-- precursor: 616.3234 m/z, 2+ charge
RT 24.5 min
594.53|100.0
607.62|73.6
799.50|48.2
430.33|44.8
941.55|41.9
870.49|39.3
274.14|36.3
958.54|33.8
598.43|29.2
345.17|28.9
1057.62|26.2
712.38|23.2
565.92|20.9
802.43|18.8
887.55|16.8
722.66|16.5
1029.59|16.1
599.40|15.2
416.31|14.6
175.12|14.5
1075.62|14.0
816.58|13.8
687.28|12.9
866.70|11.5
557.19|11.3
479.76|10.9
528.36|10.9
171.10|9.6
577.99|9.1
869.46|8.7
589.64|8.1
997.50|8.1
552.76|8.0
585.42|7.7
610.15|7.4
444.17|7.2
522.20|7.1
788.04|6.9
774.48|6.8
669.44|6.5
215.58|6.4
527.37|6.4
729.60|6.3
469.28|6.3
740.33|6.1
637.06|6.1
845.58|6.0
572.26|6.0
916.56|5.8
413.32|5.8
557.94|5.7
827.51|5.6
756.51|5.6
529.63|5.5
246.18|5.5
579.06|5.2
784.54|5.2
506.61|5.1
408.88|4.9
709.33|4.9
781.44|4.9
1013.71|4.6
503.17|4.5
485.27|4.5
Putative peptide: (cam)-TDAASLADRVR
Est. probability: 0.55
Other contenders: TD(cam)AASLADRVR [0.20]
The fragments leave the site open.
Precursor neutral mass: 1230.632 Da
Peaks accounted for, taking the likeliest candidate: y1 175.12, y3 430.33, y6 729.60, y7 816.58, y7++ 408.88, y8 887.55, y9 958.54, b3 345.17, b4 416.31, b5 503.17, b7 687.28, b8 802.43, b10 1057.62, y3-NH3 413.32, y4-H2O 527.37, y5-H2O 598.43, y6-NH3 712.38, y7-NH3 799.50, y8-H2O 869.46, y8-NH3 870.49, b5-H2O 485.27, b7-H2O 669.44, a2 246.18, a8 774.48, a10 1029.59, b2 or y2 274.14, y9++ or b9++ 479.76, y4-NH3 or y10-H2O++ 528.36, y9-NH3 or b9-NH3 941.55, prec-H2O++ 607.62

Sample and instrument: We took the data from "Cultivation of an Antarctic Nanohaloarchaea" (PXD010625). Sample conditions: run type: fraction series; organism: Candidatus Nanohaloarchaeum antarcticus with Halorubrum lacusprofundi (enrichment co-culture); material: cells (whole cell protein extract); extract: SDS-PAGE gel slice, in-gel trypsin digest; fraction: gel slice below 52 kDa. Proteolysis was carried out with trypsin. Instrument: Orbitrap Fusion Lumos. The fragment scans are low resolution (about ±0.5 m/z).